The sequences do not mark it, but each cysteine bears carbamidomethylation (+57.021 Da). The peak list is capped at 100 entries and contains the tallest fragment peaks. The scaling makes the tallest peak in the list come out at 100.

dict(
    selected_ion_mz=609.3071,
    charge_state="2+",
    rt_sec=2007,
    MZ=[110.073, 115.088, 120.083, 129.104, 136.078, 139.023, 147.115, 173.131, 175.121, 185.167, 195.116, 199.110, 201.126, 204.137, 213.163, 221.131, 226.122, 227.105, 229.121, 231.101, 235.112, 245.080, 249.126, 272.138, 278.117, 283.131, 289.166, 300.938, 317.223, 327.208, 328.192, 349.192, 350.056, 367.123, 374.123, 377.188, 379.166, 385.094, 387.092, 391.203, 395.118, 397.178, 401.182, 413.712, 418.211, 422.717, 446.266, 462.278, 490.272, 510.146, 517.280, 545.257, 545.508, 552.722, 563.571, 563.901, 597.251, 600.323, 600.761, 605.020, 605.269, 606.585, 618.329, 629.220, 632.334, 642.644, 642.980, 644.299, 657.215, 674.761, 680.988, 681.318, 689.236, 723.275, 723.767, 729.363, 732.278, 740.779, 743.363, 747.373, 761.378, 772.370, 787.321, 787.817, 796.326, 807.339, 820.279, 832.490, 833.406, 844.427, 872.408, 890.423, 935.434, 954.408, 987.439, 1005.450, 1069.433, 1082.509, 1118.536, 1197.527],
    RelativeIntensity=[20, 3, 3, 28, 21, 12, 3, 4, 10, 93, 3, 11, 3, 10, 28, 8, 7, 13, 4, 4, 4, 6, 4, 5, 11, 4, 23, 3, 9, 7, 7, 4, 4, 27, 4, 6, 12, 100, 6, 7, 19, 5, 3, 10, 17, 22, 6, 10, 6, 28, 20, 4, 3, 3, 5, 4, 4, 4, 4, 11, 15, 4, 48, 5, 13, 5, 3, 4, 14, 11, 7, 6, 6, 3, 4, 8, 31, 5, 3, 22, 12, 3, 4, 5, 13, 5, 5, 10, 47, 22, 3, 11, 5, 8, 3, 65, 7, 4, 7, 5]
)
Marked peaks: 129.104 -> y1-H2O, 147.115 -> y1, 185.167 -> a2, 204.137 -> y2, 213.163 -> b2, 317.223 -> y3, 328.192 -> b3, 374.123 -> int DEE, 446.266 -> y4, 632.334 -> y6, 743.363 -> y7-H2O, 761.378 -> y7, 872.408 -> y8-H2O, 890.423 -> y8, 987.439 -> y9-H2O, 1005.450 -> y9, 1118.536 -> y10
Candidate sequences:
- VIDEEGEEIGK, 99%
PTMs: none | Precursor error: +14.2 ppm | Share of listed intensity explained: 26% | Bond coverage: 9 of 10 | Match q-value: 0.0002 | Source protein: Ribosome maturation factor RimM (rimM, A0AAW9K891) | Location: 109-119 | Taxon: Carnobacterium maltaromaticum | Observed mass: 1216.600 Da

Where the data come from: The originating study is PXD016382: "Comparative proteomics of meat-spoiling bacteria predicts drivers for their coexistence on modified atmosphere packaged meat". Experimental condition: material: bacterial cells; medium: meat simulation medium; time: exponential growth phase. Digestion of the proteins employed trypsin. MS/MS on Q Exactive HF-X, fragmentation by HCD.